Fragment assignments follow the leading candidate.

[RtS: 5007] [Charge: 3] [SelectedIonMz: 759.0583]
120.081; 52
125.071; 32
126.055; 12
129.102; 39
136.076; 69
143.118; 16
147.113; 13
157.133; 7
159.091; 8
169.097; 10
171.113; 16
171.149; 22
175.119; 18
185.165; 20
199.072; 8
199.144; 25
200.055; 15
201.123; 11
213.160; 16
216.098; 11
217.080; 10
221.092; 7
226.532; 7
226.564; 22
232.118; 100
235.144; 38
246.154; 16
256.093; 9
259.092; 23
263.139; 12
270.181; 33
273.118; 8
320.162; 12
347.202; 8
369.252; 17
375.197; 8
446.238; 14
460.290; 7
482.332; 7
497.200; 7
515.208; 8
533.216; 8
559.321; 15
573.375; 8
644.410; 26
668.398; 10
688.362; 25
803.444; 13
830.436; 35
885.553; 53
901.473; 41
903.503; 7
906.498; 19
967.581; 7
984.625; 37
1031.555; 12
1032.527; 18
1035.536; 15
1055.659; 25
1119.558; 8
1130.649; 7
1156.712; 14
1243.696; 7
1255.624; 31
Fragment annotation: y1 (175.119) | y2 (246.154) | y3 (375.197) | y4 (446.238) | y5 (559.321) | y6 (688.362) | y8 (830.436) | y9 (901.473) | y11 (1119.558) | b2 (199.144) | b3 (270.181) | b4 (369.252) | b5 (482.332) | b7 (668.398) | a2 (171.149)
Putative IDs:
#1 VVAVIGEISSSNSMAAAEIAEAR, very high
PTMs: none | Formula: C95H163N27O35S | Theoretical neutral mass: 2274.1526 Da | Precursor error: +0.2 ppm | Explained intensity: 24%
Likely also present: VYGYEFGDDLLVK, 2+, precursor 759.38. Ions: y1 (147.113) | b2 (263.139) | b3 (320.162) | y8 (906.498) | y9 (1035.536) | y11 (1255.624)

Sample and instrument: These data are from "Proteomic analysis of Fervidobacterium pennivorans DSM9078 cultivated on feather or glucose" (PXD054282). Taxon: Fervidobacterium pennivorans DSM 9078. Conditions of this sample: strain: DSM 9078; genome: CP003260. Protein digestion was performed with trypsin. What were the spectra measured on? Orbitrap Exploris 480.